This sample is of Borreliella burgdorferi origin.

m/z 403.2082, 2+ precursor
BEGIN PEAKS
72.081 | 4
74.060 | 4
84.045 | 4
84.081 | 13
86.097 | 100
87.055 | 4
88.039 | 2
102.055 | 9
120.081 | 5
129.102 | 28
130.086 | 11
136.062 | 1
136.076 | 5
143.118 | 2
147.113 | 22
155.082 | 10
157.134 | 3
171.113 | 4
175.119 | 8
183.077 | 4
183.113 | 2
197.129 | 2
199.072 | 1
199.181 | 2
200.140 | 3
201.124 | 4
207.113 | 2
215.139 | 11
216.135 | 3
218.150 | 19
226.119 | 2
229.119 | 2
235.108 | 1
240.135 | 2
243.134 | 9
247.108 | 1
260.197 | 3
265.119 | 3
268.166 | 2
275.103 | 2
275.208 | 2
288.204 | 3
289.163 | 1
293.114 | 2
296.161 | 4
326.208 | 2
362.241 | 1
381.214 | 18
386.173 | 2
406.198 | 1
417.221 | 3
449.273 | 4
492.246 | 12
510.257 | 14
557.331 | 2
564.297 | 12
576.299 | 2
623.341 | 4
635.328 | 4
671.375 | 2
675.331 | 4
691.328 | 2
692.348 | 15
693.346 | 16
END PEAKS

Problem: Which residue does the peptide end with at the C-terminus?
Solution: K, lysine.

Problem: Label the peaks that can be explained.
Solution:
y1	147.113
y2	218.150
y3	381.214
y4	510.257
y5	623.341
b2	183.077
b3	296.161
y1-H2O	129.102
y1-NH3	130.086
y2-H2O	200.140
y2-NH3	201.124
y4-H2O	492.246
a1	84.045
a2	155.082
a3	268.166
int(YA-CO)	207.113
int(LE-CO)	215.139
int(YA)	235.108
int(LE)	243.134
int(EY-CO)	265.119
int(EY-H2O)	275.103
int(EY)	293.114
int(LEY)	406.198
K-NH3 immonium	84.081
L/I immonium	86.097
E immonium	102.055
Y immonium	136.076

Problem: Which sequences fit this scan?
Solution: (-18.01)-EALEYAK
Chance of being right: 99%
Also possible: n/a